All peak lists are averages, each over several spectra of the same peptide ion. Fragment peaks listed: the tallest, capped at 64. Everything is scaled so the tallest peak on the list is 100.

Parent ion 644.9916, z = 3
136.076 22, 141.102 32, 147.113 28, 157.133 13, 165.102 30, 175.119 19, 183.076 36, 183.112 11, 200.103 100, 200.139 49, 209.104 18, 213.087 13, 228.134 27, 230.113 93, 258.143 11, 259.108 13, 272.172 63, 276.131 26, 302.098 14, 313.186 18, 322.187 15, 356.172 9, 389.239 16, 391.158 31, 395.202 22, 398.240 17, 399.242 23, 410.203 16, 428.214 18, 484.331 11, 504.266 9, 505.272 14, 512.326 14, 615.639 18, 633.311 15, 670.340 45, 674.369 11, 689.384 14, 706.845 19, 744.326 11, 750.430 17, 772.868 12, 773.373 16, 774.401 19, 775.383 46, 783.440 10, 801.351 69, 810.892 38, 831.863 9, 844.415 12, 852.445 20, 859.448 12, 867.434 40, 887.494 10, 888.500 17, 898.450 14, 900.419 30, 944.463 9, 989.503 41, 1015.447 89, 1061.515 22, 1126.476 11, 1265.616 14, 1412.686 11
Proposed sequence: AQIAHFFEHYKDLEKG
Certainty: 0.99
Competing matches: none
Modifications: none
Explained intensity: 27%
From protein: Inorganic pyrophosphatase (ppa, P0A7A9)
Position in protein: 133-148
Organism: Escherichia coli
What each peak is: 200.103 b_2; 989.503 y_8; 867.434 y_14^2; 810.892 y_13^2; 183.076 b_2-17; 136.076 imm(Y); 852.445 y_7; 706.845 y_11^2; 313.186 b_3; 633.311 y_10^2; 322.187 int(IAH); 1265.616 y_10; 689.384 y_6; 1412.686 y_11; 944.463 b_8; 356.172 int(AHF)

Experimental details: In terms of species, the sample is from Escherichia coli. Dissociation method: HCD.